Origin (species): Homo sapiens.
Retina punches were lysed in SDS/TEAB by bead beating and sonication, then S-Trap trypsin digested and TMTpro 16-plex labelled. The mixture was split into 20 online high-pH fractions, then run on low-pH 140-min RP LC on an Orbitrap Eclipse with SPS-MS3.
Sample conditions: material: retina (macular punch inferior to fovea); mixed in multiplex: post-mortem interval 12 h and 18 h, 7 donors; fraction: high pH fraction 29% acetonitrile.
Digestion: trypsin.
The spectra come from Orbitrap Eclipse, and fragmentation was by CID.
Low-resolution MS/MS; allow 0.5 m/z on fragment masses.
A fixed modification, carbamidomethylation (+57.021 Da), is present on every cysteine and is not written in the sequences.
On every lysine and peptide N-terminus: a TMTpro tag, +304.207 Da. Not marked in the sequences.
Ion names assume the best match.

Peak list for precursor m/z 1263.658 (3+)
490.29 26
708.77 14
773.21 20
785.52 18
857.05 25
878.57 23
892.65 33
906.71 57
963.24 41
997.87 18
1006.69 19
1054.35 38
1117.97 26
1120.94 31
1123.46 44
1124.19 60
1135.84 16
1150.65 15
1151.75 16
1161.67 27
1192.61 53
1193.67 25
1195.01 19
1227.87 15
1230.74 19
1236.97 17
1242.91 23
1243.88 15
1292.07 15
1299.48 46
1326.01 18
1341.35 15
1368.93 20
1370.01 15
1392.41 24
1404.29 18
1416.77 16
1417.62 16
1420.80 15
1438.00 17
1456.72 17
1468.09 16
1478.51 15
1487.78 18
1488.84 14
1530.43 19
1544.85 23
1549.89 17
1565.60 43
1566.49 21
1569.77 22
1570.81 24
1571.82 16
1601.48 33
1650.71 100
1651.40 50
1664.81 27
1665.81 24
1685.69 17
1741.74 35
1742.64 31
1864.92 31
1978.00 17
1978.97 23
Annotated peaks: 490.29 = y4; 878.57 = y8; 1192.61 = y11; 1420.80 = y13; 1549.89 = y14; 1664.81 = y15; 1864.92 = y17; 1978.00 = y18; 1123.46 = y21^2; 1151.75 = y22^2; 1230.74 = b7; 1416.77 = b9; 1487.78 = b10; 1544.85 = b11; 773.21 = b11^2; 857.05 = b13^2; 906.71 = b14^2; 963.24 = b15^2; 1120.94 = b18^2; 1242.91 = b20^2; 1299.48 = b21^2; 1392.41 = b23^2; 1456.72 = b24^2; 1565.60 = b26^2; 1650.71 = b28^2; 1054.35 = b17-H2O^2; 1006.69 = b16^2 or y9; 1193.67 = y11 iso1; 1417.62 = b9 iso1; 1488.84 = b10 iso1; 1665.81 = y15 iso1; 1978.97 = y18 iso1
Plausible peptides:
1. VHWVYQLGEAGPAVLSIDEDIGEQFAAVSLDR: 0.99
Modifications: only the fixed ones | Calculated monoisotopic mass: 3787.9382 Da | Share of listed intensity explained: 57% | From protein: Laminin subunit alpha-5 (LAMA5, O15230)